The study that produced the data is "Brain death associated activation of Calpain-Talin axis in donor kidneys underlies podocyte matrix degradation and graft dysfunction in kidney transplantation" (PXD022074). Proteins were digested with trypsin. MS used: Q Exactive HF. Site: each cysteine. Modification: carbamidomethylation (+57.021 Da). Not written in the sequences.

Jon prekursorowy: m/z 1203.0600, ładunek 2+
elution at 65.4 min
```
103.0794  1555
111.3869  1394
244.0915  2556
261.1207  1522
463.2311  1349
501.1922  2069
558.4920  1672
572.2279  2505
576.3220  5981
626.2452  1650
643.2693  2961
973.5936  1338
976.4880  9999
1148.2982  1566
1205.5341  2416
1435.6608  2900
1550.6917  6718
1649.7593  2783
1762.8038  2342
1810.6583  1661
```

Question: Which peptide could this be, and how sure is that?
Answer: DQQEAALVDMVNDGVEDLRCK
How sure: 0.99

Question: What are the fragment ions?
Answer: 244.0915 = b2, 501.1922 = b4, 572.2279 = b5, 576.3220 = y4, 626.2452 = b6-NH3, 643.2693 = b6, 976.4880 = y8, 1435.6608 = y12, 1550.6917 = y13, 1649.7593 = y14

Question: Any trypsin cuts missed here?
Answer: Yes; the enzyme missed 1, after R19.

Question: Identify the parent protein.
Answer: Glutathione S-transferase P (GSTP1, P09211), residues 83 to 103.